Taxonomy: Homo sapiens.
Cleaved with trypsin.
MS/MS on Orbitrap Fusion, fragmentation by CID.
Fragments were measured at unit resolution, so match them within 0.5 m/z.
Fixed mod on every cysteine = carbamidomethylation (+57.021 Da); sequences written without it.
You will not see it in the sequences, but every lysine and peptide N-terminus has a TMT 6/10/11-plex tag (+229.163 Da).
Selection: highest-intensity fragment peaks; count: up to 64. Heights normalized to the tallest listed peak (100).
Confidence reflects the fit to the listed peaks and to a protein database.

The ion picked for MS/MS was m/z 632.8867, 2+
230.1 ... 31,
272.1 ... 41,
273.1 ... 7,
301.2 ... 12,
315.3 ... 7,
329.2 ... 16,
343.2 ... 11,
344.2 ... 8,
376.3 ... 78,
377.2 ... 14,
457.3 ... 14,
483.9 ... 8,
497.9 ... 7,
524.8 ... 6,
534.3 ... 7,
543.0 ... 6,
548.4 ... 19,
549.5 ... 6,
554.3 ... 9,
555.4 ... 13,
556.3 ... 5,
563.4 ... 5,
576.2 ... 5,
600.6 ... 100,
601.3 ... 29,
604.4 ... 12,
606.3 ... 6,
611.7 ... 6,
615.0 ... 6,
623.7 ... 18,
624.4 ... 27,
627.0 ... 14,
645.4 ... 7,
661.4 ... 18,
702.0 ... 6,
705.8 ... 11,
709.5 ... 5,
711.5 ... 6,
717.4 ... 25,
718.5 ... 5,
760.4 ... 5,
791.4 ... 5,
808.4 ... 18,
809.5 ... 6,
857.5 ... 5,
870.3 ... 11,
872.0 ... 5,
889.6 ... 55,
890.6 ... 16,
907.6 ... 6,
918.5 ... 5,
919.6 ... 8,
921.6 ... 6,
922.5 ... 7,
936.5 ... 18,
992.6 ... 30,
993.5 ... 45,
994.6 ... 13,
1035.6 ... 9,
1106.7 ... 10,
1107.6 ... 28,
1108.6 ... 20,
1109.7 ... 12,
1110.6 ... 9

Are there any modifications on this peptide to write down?
No, none to report.

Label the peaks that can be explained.
376.3: y(1)+; 548.4: y(3)+; 661.4: y(4)+; 808.4: y(5)+; 936.5: y(6)+; 329.2: b(1)+; 457.3: b(2)+; 604.4: b(3)+; 717.4: b(4)+; 889.6: b(6)+; 791.4: y(5)-NH3+; 918.5: y(6)-H2O+; 919.6: y(6)-NH3+; 301.2: a(1)+; 377.2: y(1)+ isotope; 549.5: y(3)+ isotope; 718.5: b(4)+ isotope; 809.5: y(5)+ isotope; 890.6: b(6)+ isotope

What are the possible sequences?
1. VQFLGDK	probable

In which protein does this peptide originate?
B-cell receptor CD22 (CD22, P20273), residues 92 to 98.

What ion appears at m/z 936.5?
For m/z 936.5, the assignment is y(6)+: the last 6 residues (QFLGDK), charge 1+.

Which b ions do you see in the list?
b1, b2, b3, b4 and b6.